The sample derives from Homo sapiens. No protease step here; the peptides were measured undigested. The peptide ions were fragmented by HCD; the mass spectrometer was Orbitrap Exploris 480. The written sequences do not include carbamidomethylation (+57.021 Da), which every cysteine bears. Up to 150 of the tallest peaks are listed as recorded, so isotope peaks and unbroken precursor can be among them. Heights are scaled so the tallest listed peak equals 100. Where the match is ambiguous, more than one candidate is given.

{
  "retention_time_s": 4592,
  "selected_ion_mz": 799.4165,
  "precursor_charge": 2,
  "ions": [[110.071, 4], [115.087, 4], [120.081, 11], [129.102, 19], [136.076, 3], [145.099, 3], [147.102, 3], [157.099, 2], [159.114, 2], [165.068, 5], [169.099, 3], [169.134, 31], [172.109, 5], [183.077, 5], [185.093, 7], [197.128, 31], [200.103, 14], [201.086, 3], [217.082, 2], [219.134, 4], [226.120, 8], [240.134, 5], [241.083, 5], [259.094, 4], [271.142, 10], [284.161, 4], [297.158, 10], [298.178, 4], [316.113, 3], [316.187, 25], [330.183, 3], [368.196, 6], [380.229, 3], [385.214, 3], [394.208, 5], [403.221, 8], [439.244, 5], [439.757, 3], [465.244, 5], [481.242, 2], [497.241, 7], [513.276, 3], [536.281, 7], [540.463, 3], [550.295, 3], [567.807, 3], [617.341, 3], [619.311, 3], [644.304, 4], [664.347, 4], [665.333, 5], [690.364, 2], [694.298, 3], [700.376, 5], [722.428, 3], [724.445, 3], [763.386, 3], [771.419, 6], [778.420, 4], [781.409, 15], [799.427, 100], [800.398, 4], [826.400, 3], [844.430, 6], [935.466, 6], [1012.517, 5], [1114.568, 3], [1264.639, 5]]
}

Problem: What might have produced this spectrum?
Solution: AQAPAPQAAEFLSPVT [98%]

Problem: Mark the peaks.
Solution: 316.187 = y3, 200.103 = b2, 120.081 = Imm-F, 271.142 = b3, 297.158 = QAP internal, 403.221 = y4, 536.281 = b6, 497.241 = PQAAE internal, 935.466 = b10, 368.196 = b4, 172.109 = a2, 1264.639 = b13-H2O, 240.134 = APA internal, 183.077 = b2-NH3, 394.208 = PAPQ internal, 298.178 = y3-H2O, 664.347 = b7, 284.161 = SPV internal, 644.304 = PQAAEF internal, 219.134 = y2, 385.214 = y4-H2O

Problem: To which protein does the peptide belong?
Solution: Reduced folate transporter (SLC19A1, P41440), residues 526 to 541.

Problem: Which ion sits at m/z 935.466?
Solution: It is b10 at m/z 935.466: the first 10 residues (AQAPAPQAAE), charge 1+.

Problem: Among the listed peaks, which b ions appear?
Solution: b2, b3, b4, b6, b7 and b10.

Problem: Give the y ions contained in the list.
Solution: y2, y3 and y4.